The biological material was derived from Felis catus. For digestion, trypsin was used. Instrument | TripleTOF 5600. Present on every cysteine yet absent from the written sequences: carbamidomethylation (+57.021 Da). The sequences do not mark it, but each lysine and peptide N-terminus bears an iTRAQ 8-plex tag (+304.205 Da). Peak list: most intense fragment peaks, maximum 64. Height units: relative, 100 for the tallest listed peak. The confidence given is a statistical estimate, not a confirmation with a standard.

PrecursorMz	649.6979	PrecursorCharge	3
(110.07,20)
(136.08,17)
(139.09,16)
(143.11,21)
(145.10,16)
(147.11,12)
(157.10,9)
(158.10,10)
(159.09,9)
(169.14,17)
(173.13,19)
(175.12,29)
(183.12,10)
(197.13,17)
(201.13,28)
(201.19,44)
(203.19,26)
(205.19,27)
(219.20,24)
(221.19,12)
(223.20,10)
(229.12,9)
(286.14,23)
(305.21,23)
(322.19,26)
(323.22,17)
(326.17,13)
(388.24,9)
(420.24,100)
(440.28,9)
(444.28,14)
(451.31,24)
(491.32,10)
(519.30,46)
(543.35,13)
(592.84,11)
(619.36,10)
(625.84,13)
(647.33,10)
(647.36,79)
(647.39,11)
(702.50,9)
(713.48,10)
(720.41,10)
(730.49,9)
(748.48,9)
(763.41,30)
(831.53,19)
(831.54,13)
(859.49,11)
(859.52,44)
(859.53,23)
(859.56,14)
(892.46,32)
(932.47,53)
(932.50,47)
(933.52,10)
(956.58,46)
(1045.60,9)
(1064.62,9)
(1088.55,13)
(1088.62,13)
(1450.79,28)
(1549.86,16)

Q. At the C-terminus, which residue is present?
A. Arginine (R)

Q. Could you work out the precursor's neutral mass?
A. Subtract 1.00728 from the m/z and multiply the result by 3: 1946.072 Da.

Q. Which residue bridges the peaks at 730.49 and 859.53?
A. The gap equals 129.04 and corresponds to glutamate (E), which has a residue mass of 129.04.

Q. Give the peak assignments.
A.
175.12  y1
322.19  y2
763.41  y6
892.46  y7
1088.55  y9
730.49  b4
859.53  b5
956.58  b6
592.84  b8^2
158.10  y1-17
543.35  b2-17
831.53  a5
305.21  intact tag

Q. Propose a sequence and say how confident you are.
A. RVVAEPVELAQEFR
Reliability: 99%

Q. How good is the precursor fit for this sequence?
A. Using the theoretical m/z of 649.7037, one obtains an error of -8.9 ppm.

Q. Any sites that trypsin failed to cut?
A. Uncut after R1; total 1.

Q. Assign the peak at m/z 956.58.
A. What appears at m/z 956.58 is b6, namely the first 6 residues (RVVAEP), charge 1+.

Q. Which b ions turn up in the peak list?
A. b4, b5, b6 and b8.